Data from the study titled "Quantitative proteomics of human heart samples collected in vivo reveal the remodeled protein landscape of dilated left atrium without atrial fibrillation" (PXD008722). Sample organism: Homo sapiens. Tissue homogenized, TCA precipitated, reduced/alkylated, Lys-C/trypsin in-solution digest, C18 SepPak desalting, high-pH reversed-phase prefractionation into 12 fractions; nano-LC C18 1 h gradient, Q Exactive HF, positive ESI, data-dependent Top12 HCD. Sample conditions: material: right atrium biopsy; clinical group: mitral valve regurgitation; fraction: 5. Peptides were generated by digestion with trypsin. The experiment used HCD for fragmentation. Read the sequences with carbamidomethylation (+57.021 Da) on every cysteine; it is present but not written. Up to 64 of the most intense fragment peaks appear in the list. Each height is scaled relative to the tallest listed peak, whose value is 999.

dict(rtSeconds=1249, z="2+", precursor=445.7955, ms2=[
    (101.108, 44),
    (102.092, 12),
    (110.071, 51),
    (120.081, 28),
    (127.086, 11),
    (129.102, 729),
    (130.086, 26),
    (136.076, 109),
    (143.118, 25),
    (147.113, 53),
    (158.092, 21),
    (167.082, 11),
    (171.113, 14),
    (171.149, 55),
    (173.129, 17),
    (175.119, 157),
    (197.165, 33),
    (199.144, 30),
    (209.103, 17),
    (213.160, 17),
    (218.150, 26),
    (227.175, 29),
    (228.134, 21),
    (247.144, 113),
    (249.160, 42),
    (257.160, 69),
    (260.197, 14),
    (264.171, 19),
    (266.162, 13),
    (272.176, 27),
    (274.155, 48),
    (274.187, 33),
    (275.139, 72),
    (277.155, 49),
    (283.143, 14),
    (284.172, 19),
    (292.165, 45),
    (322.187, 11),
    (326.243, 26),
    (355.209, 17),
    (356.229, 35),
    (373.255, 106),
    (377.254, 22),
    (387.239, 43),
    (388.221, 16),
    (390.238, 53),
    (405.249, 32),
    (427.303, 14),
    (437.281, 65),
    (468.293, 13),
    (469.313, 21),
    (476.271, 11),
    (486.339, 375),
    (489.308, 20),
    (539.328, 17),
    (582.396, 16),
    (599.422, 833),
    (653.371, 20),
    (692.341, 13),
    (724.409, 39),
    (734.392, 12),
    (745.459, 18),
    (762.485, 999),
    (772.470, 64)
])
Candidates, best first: {"KYILVVR": 0.60, "KYLIVVR": 0.35}
Fragment matches (best match):
a1	101.108
immonium Y	136.076
y1-NH3	158.092
int(VV-CO)	171.149
y1	175.119
int(VV)	199.144
int(LV)	213.160
int(IL)	227.175
int(YI-CO)	249.160
y2-NH3	257.160
a2	264.171
b2-H2O	274.155
y2	274.187
b2-NH3	275.139
int(YI)	277.155
b2	292.165
int(ILV)	326.243
y3-NH3	356.229
y3	373.255
a3	377.254
b3-H2O	387.239
b3-NH3	388.221
int(YIL)	390.238
b3	405.249
precursor-NH3++	437.281
y4-NH3	469.313
y4	486.339
int(YILV)	489.308
y5-NH3	582.396
y5	599.422
y6-NH3	745.459
y6	762.485